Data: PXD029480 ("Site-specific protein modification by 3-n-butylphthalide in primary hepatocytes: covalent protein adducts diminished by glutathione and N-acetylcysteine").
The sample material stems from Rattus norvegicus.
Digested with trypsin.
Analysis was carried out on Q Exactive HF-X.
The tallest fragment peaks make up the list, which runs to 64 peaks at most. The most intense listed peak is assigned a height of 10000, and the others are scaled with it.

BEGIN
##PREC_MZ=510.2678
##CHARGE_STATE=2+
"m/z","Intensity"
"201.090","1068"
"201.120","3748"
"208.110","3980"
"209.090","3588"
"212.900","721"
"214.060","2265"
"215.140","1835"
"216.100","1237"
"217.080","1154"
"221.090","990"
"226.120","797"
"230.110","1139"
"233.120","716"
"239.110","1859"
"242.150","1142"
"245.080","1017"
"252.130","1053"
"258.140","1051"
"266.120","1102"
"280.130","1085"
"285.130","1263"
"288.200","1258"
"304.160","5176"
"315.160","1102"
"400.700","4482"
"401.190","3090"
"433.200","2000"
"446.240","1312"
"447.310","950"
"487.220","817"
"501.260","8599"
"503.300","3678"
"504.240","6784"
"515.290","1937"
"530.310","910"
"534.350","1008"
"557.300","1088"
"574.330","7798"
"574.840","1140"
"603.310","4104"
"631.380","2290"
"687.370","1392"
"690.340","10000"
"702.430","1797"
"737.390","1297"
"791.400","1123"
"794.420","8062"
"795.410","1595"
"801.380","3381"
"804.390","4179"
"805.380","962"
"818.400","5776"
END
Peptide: QPGYANTLR - 0.99
Calculated monoisotopic mass: 1018.5196 Da | Precursor mass error: +1.4 ppm | Explained intensity: 31% | Backbone bonds with an ion: 6 of 8 | Protein's organism: Rattus norvegicus | Measured neutral mass: 1018.521 Da | Specificity: one end was not made by the enzyme | Residues whose order the peaks leave open: N6-T7, L8-R9
Annotated peaks: y2 (288.200) | y4 (503.300) | y5 (574.330) | y6 (737.390) | y7 (794.420) | y8(2+) (446.240) | b2 (226.120) | y5-NH3 (557.300) | b2-H2O (208.110) | b2-NH3 (209.090) | prec-H2O(2+) (501.260)